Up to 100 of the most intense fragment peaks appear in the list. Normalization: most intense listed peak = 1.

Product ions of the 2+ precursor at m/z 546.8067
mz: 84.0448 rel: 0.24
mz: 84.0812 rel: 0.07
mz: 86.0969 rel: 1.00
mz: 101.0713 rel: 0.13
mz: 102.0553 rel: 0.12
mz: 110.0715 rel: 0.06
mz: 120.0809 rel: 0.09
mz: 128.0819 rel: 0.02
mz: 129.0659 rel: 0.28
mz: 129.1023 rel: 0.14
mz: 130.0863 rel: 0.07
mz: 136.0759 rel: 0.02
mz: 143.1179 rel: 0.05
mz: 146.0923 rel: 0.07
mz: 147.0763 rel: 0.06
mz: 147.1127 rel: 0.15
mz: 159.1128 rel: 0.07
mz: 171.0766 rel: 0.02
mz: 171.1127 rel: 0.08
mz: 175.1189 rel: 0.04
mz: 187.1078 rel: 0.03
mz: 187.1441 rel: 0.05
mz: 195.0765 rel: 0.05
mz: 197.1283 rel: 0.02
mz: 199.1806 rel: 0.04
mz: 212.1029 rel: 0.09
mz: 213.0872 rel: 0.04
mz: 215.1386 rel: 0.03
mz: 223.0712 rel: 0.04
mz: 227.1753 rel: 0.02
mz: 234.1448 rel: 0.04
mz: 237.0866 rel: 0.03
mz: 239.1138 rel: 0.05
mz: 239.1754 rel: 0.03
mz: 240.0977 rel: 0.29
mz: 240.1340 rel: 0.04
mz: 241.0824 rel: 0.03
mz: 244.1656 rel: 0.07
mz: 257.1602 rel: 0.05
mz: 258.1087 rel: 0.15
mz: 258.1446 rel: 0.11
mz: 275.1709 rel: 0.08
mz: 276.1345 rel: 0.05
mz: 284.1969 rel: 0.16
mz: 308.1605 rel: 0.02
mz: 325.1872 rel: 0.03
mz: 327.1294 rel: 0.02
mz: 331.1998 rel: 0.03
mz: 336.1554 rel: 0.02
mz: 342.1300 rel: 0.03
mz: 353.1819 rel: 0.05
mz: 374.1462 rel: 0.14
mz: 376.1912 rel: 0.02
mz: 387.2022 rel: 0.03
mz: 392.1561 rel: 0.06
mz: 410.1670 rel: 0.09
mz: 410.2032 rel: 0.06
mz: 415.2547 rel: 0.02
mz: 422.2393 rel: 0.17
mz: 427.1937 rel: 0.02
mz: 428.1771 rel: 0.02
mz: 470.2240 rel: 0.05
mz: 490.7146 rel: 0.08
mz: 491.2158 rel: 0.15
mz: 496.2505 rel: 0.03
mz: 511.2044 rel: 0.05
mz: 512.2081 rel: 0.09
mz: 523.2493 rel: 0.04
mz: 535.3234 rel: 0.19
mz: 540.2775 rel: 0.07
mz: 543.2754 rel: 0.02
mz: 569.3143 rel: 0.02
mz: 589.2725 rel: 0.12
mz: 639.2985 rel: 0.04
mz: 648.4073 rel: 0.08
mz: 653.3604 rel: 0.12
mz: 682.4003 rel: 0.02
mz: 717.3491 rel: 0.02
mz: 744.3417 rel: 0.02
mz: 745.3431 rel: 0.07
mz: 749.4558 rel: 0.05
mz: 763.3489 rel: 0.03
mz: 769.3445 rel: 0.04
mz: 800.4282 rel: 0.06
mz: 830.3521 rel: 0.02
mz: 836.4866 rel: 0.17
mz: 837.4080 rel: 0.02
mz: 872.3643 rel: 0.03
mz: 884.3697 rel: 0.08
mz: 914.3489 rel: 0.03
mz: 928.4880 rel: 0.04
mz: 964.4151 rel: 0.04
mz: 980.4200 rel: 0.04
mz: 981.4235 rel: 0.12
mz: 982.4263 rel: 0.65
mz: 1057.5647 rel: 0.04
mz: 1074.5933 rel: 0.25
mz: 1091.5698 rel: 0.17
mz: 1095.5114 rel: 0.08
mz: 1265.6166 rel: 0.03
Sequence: QQSTILFQK
Match confidence: very high, 99%
Modifications: none; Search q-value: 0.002; Organism: Nitrososphaera viennensis; Neutral mass: 1091.599 Da; Cleavage: one end was not made by the enzyme; Residues the ladder does not order: none
Explained peaks: 84.0448 is Imm-Q-17, 84.0812 is Imm-K-17, 86.0969 is Imm-L/I, 101.0713 is a1, 120.0809 is Imm-F, 129.1023 is y1-18, 130.0863 is y1-17, 147.1127 is y1, 239.1138 is b2-18, 240.0977 is b2-17, 257.1602 is y2-18, 258.1446 is y2-17, 275.1709 is y2, 327.1294 is b3-17, 415.2547 is internal STIL, 422.2393 is y3, 427.1937 is b4-18, 428.1771 is b4-17, 535.3234 is y4, 540.2775 is b5-18, 648.4073 is y5, 653.3604 is b6-18, 749.4558 is y6, 800.4282 is b7-18, 836.4866 is y7, 928.4880 is b8-18

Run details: Species sampled: Nitrososphaera viennensis EN76. Sample conditions: strain: EN76; material: membrane fraction; medium: freshwater medium with ammonium chloride and pyruvate; setting: continuous bioreactor culture; extract: n-dodecyl-beta-D-maltoside solubilised membrane proteins, gel bands. Proteolysis was carried out with trypsin. The peptides were measured on Q Exactive HF. Processing: isotope clusters collapsed and converted to charge 1; other peaks left as measured.